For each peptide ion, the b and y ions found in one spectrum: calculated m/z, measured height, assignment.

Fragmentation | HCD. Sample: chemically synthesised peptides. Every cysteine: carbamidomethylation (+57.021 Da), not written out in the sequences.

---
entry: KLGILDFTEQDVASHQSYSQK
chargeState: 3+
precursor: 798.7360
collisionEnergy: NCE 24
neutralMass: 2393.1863
peaks:
  - [147.113, 29, "y1"]
  - [242.186, 23, "b2"]
  - [275.171, 8, "y2"]
  - [362.203, 25, "y3"]
  - [412.292, 23, "b4"]
  - [439.212, 18, "y7(2+)"]
  - [482.728, 30, "y8(2+)"]
  - [518.246, 24, "y9(2+)"]
  - [525.267, 8, "y4"]
  - [525.376, 21, "b5"]
  - [567.781, 39, "y10(2+)"]
  - [612.299, 19, "y5"]
  - [630.827, 31, "b11(2+)"]
  - [640.403, 18, "b6"]
  - [680.361, 11, "b12(2+)"]
  - [689.323, 14, "y12(2+)"]
  - [740.357, 21, "y6"]
  - [753.845, 10, "y13(2+)"]
  - [787.471, 8, "b7"]
  - [804.368, 13, "y14(2+)"]
  - [827.925, 13, "b15(2+)"]
  - [877.416, 14, "y7"]
  - [877.903, 33, "y15(2+)"]
  - [888.519, 10, "b8"]
  - [891.955, 11, "b16(2+)"]
  - [935.416, 29, "y16(2+)"]
  - [964.448, 37, "y8"]
  - [991.958, 60, "y17(2+)"]
  - [1017.002, 12, "b18(2+)"]
  - [1017.562, 11, "b9"]
  - [1035.485, 36, "y9"]
  - [1048.500, 13, "y18(2+)"]
  - [1060.518, 8, "b19(2+)"]
  - [1077.011, 100, "y19(2+)"]
  - [1124.548, 15, "b20(2+)"]
  - [1133.553, 67, "y20(2+)"]
  - [1134.554, 62, "y10"]
  - [1249.581, 8, "y11"]
  - [1260.647, 26, "b11"]
  - [1377.639, 8, "y12"]
  - [1517.785, 6, "b14"]

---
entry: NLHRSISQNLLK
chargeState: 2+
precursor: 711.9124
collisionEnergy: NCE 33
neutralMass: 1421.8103
peaks:
  - [147.113, 19, "y1"]
  - [228.134, 5, "b2"]
  - [260.197, 19, "y2"]
  - [361.209, 2, "b6(2+)"]
  - [365.193, 3, "b3"]
  - [373.281, 4, "y3"]
  - [468.754, 19, "b8(2+)"]
  - [487.324, 2, "y4"]
  - [521.294, 4, "b4"]
  - [525.776, 100, "b9(2+)"]
  - [582.318, 35, "b10(2+)"]
  - [598.349, 8, "y10(2+)"]
  - [608.326, 3, "b5"]
  - [638.860, 8, "b11(2+)"]
  - [721.410, 7, "b6"]
  - [808.442, 4, "b7"]
  - [936.501, 9, "b8"]
  - [1050.544, 20, "b9"]
  - [1058.632, 3, "y9"]
  - [1163.628, 12, "b10"]
  - [1276.712, 11, "b11"]

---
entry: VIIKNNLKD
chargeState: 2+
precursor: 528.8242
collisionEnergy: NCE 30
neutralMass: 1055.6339
peaks:
  - [134.045, 4, "y1"]
  - [213.160, 64, "b2"]
  - [262.140, 31, "y2"]
  - [326.244, 5, "b3"]
  - [366.206, 2, "y6(2+)"]
  - [375.224, 2, "y3"]
  - [422.748, 42, "y7(2+)"]
  - [462.305, 4, "b8(2+)"]
  - [479.290, 28, "y8(2+)"]
  - [568.382, 4, "b5"]
  - [603.310, 19, "y5"]
  - [682.425, 12, "b6"]
  - [731.405, 39, "y6"]
  - [795.509, 30, "b7"]
  - [844.489, 100, "y7"]
  - [957.573, 8, "y8"]

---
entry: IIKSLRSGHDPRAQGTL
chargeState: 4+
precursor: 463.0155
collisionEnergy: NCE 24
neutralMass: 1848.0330
peaks:
  - [132.102, 29, "y1"]
  - [227.175, 6, "b2"]
  - [233.150, 5, "y2"]
  - [369.880, 5, "b10(3+)"]
  - [371.714, 7, "y7(2+)"]
  - [454.265, 2, "b12(3+)"]
  - [496.804, 2, "b9(2+)"]
  - [520.630, 8, "b14(3+)"]
  - [539.638, 31, "b15(3+)"]
  - [541.629, 11, "y15(3+)"]
  - [554.317, 69, "b10(2+)"]
  - [573.320, 100, "b16(3+)"]
  - [579.324, 7, "y16(3+)"]
  - [742.421, 3, "y7"]
  - [808.953, 2, "b15(2+)"]

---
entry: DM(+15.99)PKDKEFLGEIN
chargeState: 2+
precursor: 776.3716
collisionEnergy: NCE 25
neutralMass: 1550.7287
peaks:
  - [133.061, 8, "y1"]
  - [246.145, 25, "y2"]
  - [263.070, 42, "b2"]
  - [432.209, 8, "y4"]
  - [645.340, 42, "y11(2+)"]
  - [653.803, 58, "b11(2+)"]
  - [710.345, 100, "b12(2+)"]
  - [718.858, 33, "y12(2+)"]
  - [1120.534, 8, "b9"]
  - [1289.674, 8, "y11"]

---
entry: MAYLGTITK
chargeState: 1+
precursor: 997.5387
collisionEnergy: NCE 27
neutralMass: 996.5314
peaks:
  - [361.245, 26, "y3"]
  - [366.148, 27, "b3"]
  - [462.292, 29, "y4"]
  - [479.232, 19, "b4"]
  - [519.314, 100, "y5"]
  - [632.398, 64, "y6"]
  - [637.301, 53, "b6"]
  - [750.385, 31, "b7"]
  - [795.461, 47, "y7"]
  - [851.433, 16, "b8"]

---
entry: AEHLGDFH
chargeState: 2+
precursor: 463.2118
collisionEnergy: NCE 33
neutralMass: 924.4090
peaks:
  - [156.077, 100, "y1"]
  - [201.087, 6, "b2"]
  - [303.145, 43, "y2"]
  - [338.146, 46, "b3"]
  - [363.172, 45, "y6(2+)"]
  - [418.172, 4, "y3"]
  - [427.693, 4, "y7(2+)"]
  - [451.230, 7, "b4"]
  - [475.194, 36, "y4"]
  - [508.251, 2, "b5"]
  - [588.278, 37, "y5"]
  - [623.278, 14, "b6"]
  - [725.337, 12, "y6"]
  - [770.347, 3, "b7"]

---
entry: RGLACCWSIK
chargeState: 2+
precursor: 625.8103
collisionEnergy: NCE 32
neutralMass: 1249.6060
peaks:
  - [147.113, 93, "y1"]
  - [260.197, 40, "y2"]
  - [279.644, 7, "b5(2+)"]
  - [327.214, 2, "b3"]
  - [347.229, 28, "y3"]
  - [359.660, 8, "b6(2+)"]
  - [398.251, 11, "b4"]
  - [452.699, 10, "b7(2+)"]
  - [496.215, 13, "b8(2+)"]
  - [533.308, 6, "y4"]
  - [558.282, 25, "b5"]
  - [693.339, 4, "y5"]
  - [718.312, 58, "b6"]
  - [853.370, 4, "y6"]
  - [904.392, 31, "b7"]
  - [924.407, 3, "y7"]
  - [991.424, 100, "b8"]
  - [1094.512, 5, "y9"]
  - [1104.508, 56, "b9"]